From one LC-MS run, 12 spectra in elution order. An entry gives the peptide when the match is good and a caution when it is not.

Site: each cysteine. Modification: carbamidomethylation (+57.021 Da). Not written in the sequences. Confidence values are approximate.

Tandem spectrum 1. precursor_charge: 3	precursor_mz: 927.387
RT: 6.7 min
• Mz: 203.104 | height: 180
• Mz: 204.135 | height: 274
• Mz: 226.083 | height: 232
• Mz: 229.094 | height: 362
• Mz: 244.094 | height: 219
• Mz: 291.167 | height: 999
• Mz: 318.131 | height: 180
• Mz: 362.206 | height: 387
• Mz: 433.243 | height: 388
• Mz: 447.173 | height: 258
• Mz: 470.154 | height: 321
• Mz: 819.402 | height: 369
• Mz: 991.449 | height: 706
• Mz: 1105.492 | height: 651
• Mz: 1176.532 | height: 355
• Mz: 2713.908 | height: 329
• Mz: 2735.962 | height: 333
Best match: TTDETENNNVENNEANGDSNANAASGK [fairly confident, 90%]
Assignments: 204.135 is y2; 291.167 is y3; 362.206 is y4; 433.243 is y5; 819.402 is y9; 991.449 is y11; 1105.492 is y12; 1176.532 is y13; 203.104 is b2; 318.131 is b3; 447.173 is b4; 226.083 is EN-H2O internal; 229.094 is NN internal; 244.094 is EN internal

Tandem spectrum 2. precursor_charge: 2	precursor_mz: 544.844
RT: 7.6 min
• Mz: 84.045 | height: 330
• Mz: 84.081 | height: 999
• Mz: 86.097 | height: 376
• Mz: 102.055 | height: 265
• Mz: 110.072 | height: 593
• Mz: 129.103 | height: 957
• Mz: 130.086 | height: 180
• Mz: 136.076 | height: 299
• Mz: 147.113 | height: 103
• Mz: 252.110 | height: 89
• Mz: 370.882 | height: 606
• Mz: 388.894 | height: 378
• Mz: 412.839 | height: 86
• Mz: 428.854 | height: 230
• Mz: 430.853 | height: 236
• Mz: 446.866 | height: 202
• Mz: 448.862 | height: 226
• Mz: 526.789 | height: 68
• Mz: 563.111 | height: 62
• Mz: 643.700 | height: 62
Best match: unassigned

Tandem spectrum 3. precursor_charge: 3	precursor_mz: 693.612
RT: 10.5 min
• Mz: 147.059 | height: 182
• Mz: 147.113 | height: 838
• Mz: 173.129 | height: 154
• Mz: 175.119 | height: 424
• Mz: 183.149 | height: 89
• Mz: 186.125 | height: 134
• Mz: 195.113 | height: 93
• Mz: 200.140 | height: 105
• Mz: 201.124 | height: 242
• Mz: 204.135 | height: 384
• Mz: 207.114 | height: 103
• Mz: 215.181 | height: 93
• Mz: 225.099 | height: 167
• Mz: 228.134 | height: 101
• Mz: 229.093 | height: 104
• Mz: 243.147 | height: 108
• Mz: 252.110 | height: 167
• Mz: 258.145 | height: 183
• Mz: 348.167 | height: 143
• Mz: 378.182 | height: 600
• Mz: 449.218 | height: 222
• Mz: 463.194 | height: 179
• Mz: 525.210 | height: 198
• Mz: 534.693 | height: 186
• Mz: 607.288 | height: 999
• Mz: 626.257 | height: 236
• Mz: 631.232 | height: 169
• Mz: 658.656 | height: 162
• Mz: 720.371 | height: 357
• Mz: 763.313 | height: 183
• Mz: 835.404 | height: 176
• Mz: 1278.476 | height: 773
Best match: unknown

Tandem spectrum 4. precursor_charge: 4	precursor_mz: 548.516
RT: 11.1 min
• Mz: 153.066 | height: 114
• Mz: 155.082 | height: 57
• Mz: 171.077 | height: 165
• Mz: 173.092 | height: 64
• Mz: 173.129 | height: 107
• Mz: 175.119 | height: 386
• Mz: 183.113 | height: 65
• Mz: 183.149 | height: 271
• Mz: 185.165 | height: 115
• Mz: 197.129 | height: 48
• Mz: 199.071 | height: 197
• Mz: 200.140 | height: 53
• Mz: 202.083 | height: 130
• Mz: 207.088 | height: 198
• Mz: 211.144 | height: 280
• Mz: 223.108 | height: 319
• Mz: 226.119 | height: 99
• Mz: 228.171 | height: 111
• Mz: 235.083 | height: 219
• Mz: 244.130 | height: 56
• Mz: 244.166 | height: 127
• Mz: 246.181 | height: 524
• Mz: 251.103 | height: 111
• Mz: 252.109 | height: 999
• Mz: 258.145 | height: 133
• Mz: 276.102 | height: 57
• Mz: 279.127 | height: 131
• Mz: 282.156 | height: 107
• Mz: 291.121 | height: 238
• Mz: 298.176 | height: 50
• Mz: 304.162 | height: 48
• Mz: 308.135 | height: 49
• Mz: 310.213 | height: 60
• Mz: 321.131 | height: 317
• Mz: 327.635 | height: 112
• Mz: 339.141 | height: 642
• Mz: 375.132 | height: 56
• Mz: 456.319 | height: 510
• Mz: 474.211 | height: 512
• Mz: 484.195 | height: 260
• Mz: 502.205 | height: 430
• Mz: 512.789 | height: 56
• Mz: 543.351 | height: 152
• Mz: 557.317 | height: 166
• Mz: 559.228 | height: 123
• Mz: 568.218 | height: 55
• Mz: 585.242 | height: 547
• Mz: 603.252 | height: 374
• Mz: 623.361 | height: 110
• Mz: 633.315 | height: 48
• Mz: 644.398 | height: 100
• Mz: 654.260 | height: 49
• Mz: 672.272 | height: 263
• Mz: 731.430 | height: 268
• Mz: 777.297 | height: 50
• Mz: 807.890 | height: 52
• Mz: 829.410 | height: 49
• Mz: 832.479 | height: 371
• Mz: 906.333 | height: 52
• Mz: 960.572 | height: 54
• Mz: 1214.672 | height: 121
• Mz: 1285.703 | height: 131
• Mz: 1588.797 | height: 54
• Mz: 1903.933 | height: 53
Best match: no reliable match

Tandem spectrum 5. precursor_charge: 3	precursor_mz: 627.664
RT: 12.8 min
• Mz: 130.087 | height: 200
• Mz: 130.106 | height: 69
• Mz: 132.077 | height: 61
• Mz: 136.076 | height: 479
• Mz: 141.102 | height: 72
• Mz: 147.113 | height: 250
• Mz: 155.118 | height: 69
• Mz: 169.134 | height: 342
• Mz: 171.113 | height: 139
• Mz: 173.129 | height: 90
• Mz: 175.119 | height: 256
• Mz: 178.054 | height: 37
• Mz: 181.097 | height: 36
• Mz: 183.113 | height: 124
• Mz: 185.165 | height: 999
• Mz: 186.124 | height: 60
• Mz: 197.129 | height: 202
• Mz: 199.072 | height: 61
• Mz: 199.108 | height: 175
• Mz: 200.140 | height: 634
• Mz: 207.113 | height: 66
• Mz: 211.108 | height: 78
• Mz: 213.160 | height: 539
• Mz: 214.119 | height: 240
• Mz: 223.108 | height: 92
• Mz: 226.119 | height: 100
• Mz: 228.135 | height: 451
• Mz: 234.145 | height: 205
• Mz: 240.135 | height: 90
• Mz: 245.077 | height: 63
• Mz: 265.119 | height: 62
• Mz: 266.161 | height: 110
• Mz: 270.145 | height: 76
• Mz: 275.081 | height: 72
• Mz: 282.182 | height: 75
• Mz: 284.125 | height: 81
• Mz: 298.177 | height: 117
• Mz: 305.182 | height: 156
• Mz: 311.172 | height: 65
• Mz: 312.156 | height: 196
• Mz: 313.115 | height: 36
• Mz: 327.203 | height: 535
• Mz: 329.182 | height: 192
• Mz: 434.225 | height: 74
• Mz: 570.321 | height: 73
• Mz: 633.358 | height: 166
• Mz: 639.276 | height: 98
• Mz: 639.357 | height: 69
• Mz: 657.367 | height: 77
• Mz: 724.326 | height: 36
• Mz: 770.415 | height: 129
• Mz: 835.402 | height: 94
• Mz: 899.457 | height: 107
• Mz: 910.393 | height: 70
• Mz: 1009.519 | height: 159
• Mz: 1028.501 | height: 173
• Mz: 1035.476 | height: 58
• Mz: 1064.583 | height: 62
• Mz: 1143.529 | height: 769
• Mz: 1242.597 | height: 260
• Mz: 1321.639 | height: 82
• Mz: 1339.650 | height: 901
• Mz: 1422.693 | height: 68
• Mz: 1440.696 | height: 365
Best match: no confident match

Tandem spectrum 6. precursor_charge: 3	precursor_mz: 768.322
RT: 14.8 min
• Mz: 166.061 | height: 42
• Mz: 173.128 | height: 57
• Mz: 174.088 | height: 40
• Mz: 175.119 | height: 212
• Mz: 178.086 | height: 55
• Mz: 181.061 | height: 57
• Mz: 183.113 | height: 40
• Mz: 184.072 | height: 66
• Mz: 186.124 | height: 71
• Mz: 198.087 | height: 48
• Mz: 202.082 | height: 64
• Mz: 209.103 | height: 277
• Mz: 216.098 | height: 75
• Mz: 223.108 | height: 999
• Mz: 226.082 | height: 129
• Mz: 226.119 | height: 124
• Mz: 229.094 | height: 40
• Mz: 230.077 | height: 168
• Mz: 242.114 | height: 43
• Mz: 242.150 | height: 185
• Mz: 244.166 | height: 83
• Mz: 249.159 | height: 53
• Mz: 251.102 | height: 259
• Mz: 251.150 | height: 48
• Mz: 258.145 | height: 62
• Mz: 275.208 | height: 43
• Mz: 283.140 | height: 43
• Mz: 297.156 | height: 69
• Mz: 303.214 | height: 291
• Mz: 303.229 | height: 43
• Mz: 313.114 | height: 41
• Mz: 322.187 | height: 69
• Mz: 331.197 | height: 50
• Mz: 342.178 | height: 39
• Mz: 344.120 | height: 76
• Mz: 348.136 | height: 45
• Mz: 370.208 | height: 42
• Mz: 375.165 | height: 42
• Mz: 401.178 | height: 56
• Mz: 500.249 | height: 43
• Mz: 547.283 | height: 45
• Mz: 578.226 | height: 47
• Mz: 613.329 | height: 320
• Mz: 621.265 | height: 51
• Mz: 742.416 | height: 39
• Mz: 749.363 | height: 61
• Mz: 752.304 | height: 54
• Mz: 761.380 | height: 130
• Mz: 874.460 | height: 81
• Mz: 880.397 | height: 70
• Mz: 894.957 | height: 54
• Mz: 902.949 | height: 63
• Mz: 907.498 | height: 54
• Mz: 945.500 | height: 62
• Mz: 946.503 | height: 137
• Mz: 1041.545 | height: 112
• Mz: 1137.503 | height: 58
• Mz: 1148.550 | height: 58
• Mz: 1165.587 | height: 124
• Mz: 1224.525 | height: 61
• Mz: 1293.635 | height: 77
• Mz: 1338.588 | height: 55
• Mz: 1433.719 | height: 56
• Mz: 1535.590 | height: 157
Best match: SYLDNNEENSEQMNDNMKK [fairly confident, 90%]
Assignments: 275.208 is y2; 749.363 is y6; 880.397 is y7; 1137.503 is y9; 1224.525 is y10; 1338.588 is y11; 251.102 is b2; 223.108 is a2; 344.120 is DNN internal

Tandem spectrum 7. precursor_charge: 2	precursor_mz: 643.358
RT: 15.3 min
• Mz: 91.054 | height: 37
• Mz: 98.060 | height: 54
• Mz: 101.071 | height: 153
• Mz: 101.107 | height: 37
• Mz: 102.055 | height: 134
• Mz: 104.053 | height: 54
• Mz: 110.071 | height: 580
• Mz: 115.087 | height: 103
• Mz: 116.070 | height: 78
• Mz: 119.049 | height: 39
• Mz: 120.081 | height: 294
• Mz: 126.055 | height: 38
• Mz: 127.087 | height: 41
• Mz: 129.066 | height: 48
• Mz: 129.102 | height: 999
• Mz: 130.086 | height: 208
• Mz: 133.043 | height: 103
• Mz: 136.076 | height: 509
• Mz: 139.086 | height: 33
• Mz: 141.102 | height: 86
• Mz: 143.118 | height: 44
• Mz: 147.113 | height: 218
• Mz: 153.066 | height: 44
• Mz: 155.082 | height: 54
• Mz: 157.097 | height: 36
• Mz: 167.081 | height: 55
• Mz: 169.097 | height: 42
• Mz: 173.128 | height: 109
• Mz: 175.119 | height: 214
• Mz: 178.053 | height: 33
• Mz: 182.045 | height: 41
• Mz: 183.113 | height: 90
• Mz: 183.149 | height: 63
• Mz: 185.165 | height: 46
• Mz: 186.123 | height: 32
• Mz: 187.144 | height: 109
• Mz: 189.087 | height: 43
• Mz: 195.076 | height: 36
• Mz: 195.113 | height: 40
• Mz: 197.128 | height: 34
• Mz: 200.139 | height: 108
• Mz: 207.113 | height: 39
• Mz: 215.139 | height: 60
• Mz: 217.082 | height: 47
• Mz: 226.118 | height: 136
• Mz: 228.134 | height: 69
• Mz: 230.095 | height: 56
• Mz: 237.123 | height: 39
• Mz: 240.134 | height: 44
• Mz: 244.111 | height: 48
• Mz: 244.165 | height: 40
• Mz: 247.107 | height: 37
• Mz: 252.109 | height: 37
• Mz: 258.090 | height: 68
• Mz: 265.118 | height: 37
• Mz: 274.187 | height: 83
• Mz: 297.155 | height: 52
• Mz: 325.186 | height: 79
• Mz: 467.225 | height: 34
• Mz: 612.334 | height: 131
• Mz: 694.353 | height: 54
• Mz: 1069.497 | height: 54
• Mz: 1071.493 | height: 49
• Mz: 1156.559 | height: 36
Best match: unassigned

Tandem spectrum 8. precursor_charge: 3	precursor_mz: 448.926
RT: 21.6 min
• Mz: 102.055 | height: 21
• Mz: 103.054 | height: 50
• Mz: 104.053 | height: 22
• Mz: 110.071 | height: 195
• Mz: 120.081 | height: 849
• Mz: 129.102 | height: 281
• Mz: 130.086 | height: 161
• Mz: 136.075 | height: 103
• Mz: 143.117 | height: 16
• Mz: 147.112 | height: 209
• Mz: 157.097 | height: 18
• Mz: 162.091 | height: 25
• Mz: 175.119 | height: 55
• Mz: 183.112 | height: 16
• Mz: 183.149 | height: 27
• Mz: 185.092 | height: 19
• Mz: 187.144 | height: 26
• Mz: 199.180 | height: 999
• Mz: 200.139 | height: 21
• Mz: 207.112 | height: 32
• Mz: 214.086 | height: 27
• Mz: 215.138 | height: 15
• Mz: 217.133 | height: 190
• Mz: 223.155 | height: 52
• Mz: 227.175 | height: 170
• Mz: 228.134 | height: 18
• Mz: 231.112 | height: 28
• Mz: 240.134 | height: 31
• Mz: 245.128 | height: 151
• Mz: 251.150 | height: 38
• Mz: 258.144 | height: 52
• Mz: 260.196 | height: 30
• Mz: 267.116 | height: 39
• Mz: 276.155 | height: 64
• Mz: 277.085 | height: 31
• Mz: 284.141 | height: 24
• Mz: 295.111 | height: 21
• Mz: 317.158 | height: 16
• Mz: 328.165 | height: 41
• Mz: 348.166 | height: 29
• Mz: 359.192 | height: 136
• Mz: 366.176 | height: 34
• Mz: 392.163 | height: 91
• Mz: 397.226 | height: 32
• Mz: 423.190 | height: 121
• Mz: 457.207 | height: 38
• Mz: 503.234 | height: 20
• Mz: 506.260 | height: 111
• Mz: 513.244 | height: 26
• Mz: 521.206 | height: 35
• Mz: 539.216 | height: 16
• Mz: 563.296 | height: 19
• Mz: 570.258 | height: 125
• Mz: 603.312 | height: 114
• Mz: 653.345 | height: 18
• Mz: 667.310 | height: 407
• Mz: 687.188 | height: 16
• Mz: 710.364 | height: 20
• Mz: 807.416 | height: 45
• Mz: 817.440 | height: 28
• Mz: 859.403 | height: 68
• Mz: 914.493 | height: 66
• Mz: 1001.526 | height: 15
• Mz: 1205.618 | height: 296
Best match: HIDHIENILLK [fairly confident, 90%]
Assignments: 147.112 is y1; 260.196 is y2; 187.144 is y3 2+; 251.150 is b2; 366.176 is b3; 503.234 is b4; 859.403 is b7; 129.102 is y1-H2O; 130.086 is y1-NH3; 348.166 is b3-H2O; 223.155 is a2; 102.055 is immonium E; 110.071 is immonium H

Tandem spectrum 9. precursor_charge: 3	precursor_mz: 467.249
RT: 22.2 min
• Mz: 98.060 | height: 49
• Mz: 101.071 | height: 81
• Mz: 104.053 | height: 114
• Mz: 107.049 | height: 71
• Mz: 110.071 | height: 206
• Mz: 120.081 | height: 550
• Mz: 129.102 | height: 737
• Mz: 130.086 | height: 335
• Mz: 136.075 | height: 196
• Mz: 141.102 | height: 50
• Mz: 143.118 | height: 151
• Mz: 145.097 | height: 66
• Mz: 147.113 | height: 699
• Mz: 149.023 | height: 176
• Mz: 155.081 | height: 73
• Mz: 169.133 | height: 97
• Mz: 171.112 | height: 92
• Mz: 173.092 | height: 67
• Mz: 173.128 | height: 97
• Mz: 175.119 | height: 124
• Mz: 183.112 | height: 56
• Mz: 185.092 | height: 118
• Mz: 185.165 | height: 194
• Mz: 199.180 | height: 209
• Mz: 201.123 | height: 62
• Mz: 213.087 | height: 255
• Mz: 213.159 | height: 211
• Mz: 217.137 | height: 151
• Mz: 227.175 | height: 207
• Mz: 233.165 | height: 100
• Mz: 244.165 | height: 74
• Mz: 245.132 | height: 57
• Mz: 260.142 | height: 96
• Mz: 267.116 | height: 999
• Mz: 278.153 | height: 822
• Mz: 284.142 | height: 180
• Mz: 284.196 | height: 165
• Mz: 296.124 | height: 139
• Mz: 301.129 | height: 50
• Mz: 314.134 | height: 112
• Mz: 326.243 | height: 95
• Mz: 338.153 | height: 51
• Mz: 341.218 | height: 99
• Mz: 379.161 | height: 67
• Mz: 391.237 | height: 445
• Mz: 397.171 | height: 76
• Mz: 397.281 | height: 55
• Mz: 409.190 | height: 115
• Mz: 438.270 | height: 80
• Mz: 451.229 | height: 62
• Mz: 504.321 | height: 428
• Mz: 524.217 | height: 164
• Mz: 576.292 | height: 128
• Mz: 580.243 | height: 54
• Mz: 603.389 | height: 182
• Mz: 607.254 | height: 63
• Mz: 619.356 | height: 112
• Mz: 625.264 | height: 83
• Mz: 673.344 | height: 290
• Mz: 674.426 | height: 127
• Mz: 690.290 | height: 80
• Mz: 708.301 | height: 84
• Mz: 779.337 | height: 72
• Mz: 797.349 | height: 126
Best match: unassigned

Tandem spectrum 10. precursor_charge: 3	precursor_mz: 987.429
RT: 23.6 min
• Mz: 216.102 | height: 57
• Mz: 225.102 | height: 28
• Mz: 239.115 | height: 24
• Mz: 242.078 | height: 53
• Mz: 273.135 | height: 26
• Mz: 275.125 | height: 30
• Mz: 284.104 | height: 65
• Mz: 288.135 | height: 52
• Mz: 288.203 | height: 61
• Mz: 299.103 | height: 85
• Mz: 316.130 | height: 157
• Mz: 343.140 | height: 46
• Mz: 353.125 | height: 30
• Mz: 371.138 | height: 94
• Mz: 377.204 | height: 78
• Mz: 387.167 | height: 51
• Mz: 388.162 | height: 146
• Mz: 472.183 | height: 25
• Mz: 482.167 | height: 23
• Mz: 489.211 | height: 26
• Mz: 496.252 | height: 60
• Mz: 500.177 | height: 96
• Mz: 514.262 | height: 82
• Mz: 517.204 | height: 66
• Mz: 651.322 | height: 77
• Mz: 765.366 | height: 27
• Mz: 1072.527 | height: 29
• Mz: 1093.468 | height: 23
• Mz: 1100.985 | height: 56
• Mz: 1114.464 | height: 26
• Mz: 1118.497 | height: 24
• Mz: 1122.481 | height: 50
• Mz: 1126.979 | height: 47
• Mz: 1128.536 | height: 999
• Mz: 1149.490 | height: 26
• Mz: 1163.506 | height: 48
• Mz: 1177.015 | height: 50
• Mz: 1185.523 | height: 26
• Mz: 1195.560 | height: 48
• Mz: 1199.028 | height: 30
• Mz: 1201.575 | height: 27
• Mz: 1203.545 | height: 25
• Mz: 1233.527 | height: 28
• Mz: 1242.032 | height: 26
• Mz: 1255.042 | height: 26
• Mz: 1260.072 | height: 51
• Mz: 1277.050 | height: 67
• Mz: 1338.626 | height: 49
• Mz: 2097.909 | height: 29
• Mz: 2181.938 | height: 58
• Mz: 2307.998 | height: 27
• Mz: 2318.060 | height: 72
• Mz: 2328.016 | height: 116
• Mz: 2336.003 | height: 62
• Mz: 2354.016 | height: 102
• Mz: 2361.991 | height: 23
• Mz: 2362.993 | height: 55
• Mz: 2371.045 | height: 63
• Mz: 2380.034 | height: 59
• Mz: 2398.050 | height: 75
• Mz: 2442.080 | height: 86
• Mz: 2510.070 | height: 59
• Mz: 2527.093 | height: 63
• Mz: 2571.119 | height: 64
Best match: no peptide assigned

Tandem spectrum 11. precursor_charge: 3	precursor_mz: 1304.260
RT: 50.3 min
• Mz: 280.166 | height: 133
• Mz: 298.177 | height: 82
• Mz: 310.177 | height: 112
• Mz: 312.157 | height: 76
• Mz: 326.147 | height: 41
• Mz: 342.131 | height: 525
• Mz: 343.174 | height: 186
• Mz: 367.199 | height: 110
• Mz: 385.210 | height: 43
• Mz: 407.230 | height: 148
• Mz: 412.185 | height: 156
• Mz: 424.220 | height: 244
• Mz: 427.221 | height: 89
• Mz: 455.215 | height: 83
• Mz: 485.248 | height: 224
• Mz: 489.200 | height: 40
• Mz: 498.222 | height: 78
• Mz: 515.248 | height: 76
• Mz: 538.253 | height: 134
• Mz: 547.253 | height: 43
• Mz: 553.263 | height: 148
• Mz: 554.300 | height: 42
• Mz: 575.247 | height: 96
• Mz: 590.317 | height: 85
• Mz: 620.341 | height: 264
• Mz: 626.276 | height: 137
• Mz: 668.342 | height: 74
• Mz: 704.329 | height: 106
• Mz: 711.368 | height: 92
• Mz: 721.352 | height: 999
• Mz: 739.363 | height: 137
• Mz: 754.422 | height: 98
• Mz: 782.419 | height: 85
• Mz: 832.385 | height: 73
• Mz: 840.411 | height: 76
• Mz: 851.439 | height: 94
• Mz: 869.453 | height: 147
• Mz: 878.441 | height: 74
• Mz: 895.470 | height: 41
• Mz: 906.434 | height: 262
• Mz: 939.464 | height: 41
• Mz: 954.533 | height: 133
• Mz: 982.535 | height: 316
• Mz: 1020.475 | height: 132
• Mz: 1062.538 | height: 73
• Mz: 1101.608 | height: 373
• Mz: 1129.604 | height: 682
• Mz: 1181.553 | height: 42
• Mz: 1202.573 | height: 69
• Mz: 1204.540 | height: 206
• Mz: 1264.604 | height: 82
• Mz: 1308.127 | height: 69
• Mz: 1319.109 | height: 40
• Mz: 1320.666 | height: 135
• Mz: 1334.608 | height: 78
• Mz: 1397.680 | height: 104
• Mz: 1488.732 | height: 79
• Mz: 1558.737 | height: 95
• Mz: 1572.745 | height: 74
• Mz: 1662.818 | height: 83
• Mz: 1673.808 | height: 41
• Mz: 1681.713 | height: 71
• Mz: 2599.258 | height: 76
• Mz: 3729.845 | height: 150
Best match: unassigned

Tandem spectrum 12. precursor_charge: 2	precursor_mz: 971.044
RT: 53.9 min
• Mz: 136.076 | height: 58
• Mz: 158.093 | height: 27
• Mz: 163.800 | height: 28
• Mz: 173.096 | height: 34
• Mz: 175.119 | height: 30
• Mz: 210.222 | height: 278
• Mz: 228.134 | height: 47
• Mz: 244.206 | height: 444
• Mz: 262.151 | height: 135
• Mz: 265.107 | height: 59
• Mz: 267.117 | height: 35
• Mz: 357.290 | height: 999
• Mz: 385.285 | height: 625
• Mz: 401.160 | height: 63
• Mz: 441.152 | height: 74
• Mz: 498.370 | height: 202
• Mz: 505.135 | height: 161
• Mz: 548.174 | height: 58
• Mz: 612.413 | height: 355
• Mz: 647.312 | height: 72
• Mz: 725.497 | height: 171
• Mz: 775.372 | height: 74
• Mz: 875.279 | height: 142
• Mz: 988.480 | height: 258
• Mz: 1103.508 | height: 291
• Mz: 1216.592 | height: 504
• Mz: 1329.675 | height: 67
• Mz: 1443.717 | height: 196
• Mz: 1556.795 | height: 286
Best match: no reliable match

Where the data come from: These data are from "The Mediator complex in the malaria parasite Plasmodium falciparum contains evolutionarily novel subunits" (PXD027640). Organism of origin: Plasmodium falciparum 3D7. Recorded for this sample: strain: 3D7; genotype: PfMed31 HA-tagged; treatment: bait: PfMed31-HA. Protease for the digest: trypsin. MS used: Q Exactive.